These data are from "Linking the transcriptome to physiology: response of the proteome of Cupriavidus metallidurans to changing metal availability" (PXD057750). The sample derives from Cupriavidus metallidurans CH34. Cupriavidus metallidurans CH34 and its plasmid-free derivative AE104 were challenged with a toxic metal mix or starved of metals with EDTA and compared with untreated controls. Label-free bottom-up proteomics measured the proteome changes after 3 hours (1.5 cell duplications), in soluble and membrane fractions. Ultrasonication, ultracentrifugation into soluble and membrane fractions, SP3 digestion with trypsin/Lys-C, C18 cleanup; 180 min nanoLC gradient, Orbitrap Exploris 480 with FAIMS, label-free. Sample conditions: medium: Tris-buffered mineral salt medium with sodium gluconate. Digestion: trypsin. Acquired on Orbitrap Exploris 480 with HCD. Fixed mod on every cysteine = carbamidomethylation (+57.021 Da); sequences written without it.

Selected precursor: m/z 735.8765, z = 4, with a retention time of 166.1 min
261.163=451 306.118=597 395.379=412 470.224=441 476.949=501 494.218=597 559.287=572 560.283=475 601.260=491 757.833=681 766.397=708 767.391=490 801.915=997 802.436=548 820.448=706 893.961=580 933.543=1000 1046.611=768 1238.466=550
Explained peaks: 933.543 = y8, 306.118 = b3 +[Gln->pyro-Glu]-QGH, 494.218 = b10++, 601.260 = b12++ +VD, 757.833 = b15++ +AIE
Best hit: [Gln->pyro-Glu]-QGHAAM[Oxidation]PHTGVDAIEAATHILQAIYGLR, 0.60
Neutral mass: 2939.477 Da